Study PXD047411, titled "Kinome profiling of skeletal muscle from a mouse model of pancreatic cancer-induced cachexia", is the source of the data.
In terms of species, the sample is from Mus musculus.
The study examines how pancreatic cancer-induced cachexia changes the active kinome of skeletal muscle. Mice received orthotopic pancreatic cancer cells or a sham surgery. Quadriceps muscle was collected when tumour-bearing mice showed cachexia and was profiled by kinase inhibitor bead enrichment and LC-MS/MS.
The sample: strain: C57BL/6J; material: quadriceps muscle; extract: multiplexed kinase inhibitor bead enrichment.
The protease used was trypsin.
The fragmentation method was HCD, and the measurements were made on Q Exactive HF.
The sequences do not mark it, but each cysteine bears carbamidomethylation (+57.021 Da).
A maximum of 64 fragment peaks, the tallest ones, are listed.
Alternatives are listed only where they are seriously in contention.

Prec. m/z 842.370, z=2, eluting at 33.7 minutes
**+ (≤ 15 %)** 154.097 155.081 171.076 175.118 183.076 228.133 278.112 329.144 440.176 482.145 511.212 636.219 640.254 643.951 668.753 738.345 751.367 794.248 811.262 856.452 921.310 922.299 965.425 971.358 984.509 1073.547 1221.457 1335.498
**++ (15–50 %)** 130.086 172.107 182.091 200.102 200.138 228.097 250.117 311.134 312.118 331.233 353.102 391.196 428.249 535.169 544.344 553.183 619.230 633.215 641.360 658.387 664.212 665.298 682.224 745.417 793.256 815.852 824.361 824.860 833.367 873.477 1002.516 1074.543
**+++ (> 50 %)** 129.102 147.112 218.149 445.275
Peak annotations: 147.112 [y1] | 218.149 [y2] | 331.233 [y3] | 445.275 [y4] | 544.344 [y5] | 658.387 [y6] | 745.417 [y7] | 873.477 [y8] | 1002.516 [y9] | 200.102 [b2] | 353.102 [b3] | 482.145 [b4] | 553.183 [b5] | 682.224 [b6] | 811.262 [b7] | 129.102 [y1-H2O] | 130.086 [y1-NH3] | 200.138 [y2-H2O] | 428.249 [y4-NH3] | 641.360 [y6-NH3] | 856.452 [y8-NH3] | 984.509 [y9-H2O] | 182.091 [b2-H2O] | 183.076 [b2-NH3] | 535.169 [b5-H2O] | 664.212 [b6-H2O] | 793.256 [b7-H2O] | 921.310 [b8-H2O] | 922.299 [b8-NH3] | 1221.457 [b11-H2O] | 1335.498 [b12-H2O] | 172.107 [a2] | 833.367 [prec-H2O^2] | 228.133 [int NL]
ID: QAEEAEEQSNVNLAK plus an aluminium ion in place of three protons (+23.958 Da), site not determined, probability 0.90
Measured neutral mass: 1682.725 Da